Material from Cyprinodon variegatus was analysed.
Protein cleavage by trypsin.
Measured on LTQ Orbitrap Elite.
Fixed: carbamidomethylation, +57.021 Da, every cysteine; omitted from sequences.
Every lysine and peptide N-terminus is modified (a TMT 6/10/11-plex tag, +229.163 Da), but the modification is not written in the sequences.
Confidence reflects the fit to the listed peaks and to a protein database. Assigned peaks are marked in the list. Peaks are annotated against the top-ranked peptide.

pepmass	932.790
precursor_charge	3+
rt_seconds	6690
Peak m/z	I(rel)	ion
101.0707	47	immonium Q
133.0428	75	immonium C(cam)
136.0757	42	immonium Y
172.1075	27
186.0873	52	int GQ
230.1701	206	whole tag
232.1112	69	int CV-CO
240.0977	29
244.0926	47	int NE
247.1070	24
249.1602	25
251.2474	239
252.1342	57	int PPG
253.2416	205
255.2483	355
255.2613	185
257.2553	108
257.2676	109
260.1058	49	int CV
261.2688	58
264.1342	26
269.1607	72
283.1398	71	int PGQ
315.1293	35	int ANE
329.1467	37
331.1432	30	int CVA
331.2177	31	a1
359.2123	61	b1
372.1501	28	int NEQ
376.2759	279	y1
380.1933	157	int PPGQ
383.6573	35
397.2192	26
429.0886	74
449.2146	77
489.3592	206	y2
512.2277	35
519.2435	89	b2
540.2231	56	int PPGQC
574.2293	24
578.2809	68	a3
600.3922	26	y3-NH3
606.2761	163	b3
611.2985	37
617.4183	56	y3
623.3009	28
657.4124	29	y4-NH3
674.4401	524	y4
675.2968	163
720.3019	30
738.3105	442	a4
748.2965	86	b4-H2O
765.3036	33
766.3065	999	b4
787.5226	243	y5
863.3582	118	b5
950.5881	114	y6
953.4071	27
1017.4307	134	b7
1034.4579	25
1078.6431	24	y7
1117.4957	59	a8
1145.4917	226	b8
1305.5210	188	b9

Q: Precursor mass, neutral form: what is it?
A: Neutral mass = 3 × (m/z − 1.00728) = 2795.348 Da.

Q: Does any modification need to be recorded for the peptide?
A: Modifications to report: none.

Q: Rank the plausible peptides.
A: ECSCPPGQCVANEQYIGQLK
Confidence: near certain

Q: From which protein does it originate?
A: Alanine--glyoxylate aminotransferase 2, mitochondrial (A0A3Q2D6X2), residues 257 to 276 (not unique: other genes encoding it, 1).

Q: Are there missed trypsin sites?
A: There are none.